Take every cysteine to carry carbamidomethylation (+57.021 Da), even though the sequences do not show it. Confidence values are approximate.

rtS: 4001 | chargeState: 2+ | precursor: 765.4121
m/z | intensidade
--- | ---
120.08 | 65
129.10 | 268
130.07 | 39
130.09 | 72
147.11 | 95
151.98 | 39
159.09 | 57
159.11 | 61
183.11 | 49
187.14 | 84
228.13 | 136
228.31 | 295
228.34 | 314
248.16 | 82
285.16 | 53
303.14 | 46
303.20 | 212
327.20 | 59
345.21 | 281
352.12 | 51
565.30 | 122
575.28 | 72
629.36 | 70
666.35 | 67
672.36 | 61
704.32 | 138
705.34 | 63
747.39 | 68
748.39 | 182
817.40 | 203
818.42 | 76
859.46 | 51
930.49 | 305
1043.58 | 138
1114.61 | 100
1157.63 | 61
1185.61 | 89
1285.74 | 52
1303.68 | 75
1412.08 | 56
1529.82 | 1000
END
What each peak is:
147.11: y1 +K
575.28: y5
704.32: y6 +E
817.40: y7 +I
930.49: y8 +L
1043.58: y9 +L
1114.61: y10 +A
228.13: b2 +LN
129.10: y1-H2O
130.09: y1-NH3
1529.82: precursor
Sequences that fit:
* LNSTALLIENQADK | 99%
Modified residues: none; Molecular formula: C65H112N18O24; Error: -0.0 ppm; Cleavages seen: 8 of 13; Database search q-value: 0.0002; From protein: Protoporphyrinogen oxidase (NCTC10529_01568, A0AAX2J637); Neutral mass: 1528.810 Da; Order taken from the database: L1-N2, S3-T4, N10-D13

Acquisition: Taxonomy: Kingella kingae PYKK081. Sample details: strain: KK03; genotype: wild type; material: purified type IV pili; medium: chocolate agar. The digestion used trypsin. The experiment used Orbitrap Exploris 480 as its mass spectrometer.